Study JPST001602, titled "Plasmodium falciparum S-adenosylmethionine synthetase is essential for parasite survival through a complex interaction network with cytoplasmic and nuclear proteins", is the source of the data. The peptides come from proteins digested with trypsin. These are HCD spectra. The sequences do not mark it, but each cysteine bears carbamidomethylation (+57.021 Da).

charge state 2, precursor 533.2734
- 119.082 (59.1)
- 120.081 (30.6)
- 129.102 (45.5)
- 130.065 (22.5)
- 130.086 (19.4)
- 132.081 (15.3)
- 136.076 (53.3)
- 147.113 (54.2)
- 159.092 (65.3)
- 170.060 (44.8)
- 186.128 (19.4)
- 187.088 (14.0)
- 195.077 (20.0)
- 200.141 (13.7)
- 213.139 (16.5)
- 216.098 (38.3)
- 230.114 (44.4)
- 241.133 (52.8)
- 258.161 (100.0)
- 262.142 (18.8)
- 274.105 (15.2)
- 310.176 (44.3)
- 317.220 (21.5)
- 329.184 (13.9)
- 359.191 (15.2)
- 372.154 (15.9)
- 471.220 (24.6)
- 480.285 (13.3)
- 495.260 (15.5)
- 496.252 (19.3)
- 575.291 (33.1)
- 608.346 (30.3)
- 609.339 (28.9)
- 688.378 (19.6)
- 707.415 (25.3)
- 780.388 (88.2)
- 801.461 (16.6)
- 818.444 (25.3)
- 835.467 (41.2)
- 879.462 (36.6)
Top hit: WVGQDAVYK - confident
Formula: C50H72N12O14
Error: +3.0 ppm
Share of listed intensity explained: 42%
Bond coverage: 5 of 8
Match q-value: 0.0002
Residues the ladder does not order: G3-D5, A6-V7
Identified fragments:
| m/z | ion |
|---|---|
| 258.16 | a2+ |
| 780.39 | y7+ |
| 159.09 | Imm-W |
| 147.11 | y1+ |
| 136.08 | Imm-Y |
| 129.10 | y1-H2O+ |
| 310.18 | y2+ |
| 879.46 | y8+ |
| 130.09 | y1-NH3+ |
| 372.15 | internal GQDA |
| 480.29 | y4+ |